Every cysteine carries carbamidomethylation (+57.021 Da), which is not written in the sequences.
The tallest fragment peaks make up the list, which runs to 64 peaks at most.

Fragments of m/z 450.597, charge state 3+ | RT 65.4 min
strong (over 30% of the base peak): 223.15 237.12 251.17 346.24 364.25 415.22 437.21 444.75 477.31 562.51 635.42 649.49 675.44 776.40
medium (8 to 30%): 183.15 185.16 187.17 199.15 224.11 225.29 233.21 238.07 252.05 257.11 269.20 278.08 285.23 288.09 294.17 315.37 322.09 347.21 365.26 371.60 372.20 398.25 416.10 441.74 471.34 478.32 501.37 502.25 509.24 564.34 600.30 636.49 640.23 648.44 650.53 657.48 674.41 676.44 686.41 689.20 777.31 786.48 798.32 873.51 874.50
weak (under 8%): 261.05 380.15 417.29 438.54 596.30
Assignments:
* 278.08 = y2 +MK
* 415.22 = y3 +H
* 776.40 = y6 +TLF
* 873.51 = y7 +P
* 437.21 = y7++
* 251.17 = b2 +HL
* 364.25 = b3 +L
* 477.31 = b4 +I
* 261.05 = y2-NH3
* 398.25 = y3-NH3
* 346.24 = b3-H2O
* 223.15 = a2
* 675.44 = b6 or y5
* 444.75 = prec-H2O+++
* 365.26 = b3 isotope
* 416.10 = y3 isotope
* 478.32 = b4 isotope
* 777.31 = y6 isotope
* 874.50 = y7 isotope
What it could be:
1) HLLIPTLFHMK 0.99
Intensity explained: 48%
Bond coverage: 6 of 10
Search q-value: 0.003
Protein match: Proteasome adapter and scaffold protein ECM29 (Ecpas, Q6PDI5)
Location: 133-143
Protein's organism: Mus musculus
Observed mass: 1348.769 Da
Cleavage: one end was not made by the enzyme

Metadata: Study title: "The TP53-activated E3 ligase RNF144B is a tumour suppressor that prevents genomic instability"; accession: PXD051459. Organism(s): Mus musculus. The sample: material: oncogene-expressing (E1A, HRas G12V) mouse embryonic fibroblasts; genotype: control shRNA (Renilla); medium: DMEM with 10% FBS. Peptides were produced with trypsin as the protease. Acquired on Orbitrap Eclipse with HCD. MS2 resolution: low (0.5 m/z tolerance).